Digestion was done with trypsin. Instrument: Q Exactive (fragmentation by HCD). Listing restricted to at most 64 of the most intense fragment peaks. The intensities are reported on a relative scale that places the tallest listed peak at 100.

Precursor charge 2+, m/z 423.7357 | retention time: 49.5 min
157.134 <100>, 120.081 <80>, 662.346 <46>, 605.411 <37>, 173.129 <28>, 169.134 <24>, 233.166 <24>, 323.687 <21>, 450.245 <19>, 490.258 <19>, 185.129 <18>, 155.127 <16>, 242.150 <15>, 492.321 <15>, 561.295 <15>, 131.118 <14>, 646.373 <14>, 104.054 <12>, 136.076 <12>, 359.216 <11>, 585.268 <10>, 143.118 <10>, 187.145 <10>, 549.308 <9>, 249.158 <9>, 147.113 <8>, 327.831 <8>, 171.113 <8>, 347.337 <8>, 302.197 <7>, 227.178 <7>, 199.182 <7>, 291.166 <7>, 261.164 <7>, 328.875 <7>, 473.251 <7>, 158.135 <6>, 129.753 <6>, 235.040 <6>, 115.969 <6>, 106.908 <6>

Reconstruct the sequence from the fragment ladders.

At charge 2+, a precursor m/z of 423.7357 gives a neutral mass of 845.457 Da.

Start at 19.018 (water plus a proton) and follow the y series from the C-terminus:
y1 155.127: +136.109 = K(+8.01)
y2 302.197: +147.070 = F
y3 359.216: +57.019 = G
y4 490.258: +131.042 = M
y5 561.295: +71.037 = A
y6 662.346: +101.051 = T
From: last y ion; to: whole peptide (MH+); difference: 184.12 = a gap that may be A + L/I (this step gives no order)

Together the steps give (184.12 Da)TAMGFK[Label:13C(6)15N(2)], with each open stretch written as its mass.

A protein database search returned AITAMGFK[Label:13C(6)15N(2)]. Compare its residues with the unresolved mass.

- AI: calculated 184.121, observed 184.12
Total: 845.456 Da calculated, 845.457 Da from the precursor.

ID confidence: 99%
Ions assigned:
  155.13 y1
  302.20 y2
  359.22 y3
  490.26 y4
  561.30 y5
  662.35 y6
  185.13 b2
  157.13 a2
  104.05 immonium M
  120.08 immonium F
  158.14 a2 iso1